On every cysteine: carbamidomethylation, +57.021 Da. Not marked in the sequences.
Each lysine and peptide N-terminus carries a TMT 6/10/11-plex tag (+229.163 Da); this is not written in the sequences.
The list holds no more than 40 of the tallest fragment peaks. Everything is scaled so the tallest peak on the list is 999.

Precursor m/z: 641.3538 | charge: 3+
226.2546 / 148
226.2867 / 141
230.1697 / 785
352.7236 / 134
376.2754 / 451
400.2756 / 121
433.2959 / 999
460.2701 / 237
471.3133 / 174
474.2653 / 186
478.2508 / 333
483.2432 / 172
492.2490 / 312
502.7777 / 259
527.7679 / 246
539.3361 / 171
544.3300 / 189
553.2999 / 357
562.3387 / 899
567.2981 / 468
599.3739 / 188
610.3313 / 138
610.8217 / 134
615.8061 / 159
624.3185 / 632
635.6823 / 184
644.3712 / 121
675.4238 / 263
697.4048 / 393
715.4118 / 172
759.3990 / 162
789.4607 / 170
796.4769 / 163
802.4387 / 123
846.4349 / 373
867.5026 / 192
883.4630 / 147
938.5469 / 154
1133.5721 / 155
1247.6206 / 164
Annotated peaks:
230.1697	cleaved tag
376.2754	y1
433.2959	y2
474.2653	b6^2
502.7777	b7^2
544.3300	y3-H2O
562.3387	y3
567.2981	b8^2
615.8061	b9-NH3^2
624.3185	b9^2
635.6823	prec-NH3^3
644.3712	b3-NH3
675.4238	y4
715.4118	b4-NH3
789.4607	y5
802.4387	b5-NH3
1247.6206	b9
Assignment: RFQASQGENLEGK (0.99)
Mods: only the fixed ones
Calculated mass: 1921.0423 Da
Precursor error: -1.4 ppm
Share of listed intensity explained: 57%
Bonds covered: 7 of 12
Protein match: Pogo transposable element with ZNF domain (POGZ, Q7Z3K3)
Location: 1009-1021
Organism: Homo sapiens
Precursor neutral mass: 1921.040 Da

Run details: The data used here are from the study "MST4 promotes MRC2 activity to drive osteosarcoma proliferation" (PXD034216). Species sampled: Homo sapiens. Sample conditions: strain: SaOS-2; material: osteosarcoma cells; tmt mix: MST4 overexpression and empty vector control, three replicates each. Digestion protease: trypsin. Data were collected with HCD fragmentation on Orbitrap Fusion.